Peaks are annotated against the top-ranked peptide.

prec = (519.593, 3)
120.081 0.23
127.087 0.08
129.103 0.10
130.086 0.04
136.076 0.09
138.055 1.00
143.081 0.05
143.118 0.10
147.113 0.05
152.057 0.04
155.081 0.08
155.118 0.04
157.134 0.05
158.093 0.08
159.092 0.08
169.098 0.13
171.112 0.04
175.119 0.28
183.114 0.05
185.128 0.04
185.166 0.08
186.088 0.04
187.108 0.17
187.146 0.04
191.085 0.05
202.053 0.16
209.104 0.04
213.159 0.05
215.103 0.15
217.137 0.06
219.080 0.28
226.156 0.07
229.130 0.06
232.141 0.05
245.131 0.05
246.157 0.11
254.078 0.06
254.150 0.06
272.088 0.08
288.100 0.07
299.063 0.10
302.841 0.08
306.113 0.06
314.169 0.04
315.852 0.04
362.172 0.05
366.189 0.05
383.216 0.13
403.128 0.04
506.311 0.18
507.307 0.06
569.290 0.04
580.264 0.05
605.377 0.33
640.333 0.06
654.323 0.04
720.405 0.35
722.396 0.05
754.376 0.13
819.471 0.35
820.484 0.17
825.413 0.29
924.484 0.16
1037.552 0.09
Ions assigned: 825.413 = y7, 175.119 = y1, 187.108 = a2, 924.484 = y8, 215.103 = b2, 383.216 = y3, 754.376 = y6, 246.157 = y2, 158.093 = y1-NH3, 159.092 = immonium W, 288.100 = int(SSM-H2O), 640.333 = y5, 306.113 = int(SSM), 229.130 = y2-NH3, 366.189 = y3-NH3, 569.290 = y4
Ranking:
#1 VDSSMLVANAWHAR [confident]
Modified residues: none
Explained intensity: 26%
Taxon: Proteus mirabilis
Precursor neutral mass: 1555.757 Da
Residues the ladder does not order: V1-D2, S3-L6

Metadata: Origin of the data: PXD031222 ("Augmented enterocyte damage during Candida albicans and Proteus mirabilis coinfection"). Organisms in this study: Candida albicans and Proteus mirabilis HI4320. Peptides were generated by digestion with trypsin. Instrument used: Q Exactive HF.